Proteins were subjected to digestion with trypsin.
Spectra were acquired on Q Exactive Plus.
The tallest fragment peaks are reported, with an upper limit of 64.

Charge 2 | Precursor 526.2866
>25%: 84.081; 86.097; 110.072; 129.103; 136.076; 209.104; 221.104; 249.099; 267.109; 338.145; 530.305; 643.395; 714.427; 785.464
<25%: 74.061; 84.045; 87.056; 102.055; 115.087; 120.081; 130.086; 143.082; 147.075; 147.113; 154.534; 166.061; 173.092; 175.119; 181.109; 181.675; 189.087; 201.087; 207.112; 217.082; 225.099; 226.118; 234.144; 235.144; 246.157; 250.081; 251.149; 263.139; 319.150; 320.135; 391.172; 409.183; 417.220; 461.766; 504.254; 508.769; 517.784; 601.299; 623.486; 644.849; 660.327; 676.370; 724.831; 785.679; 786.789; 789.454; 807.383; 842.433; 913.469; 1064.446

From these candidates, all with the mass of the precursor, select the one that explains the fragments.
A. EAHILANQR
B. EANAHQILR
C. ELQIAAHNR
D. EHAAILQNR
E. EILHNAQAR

Answer: D (EHAAILQNR). Matches among the b and y ions: 7 for A, 3 for B, 2 for C, 10 for D and 3 for E.

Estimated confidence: 99%
Ion assignments: y7 785.464, b2-H2O 249.099, H immonium 110.072, b2 267.109, y6 714.427, internal-HA 209.104, y4 530.305, y5 643.395, b3 338.145, L/I immonium 86.097, y1 175.119, b4-H2O 391.172, b3-H2O 320.135, y8++ 461.766, E-H2O immonium 84.045, a1 102.055, b4 409.183, y3 417.220, internal-AA-CO 115.087, b5-H2O 504.254, internal-HA-CO 181.109, N immonium 87.056, internal-AA 143.082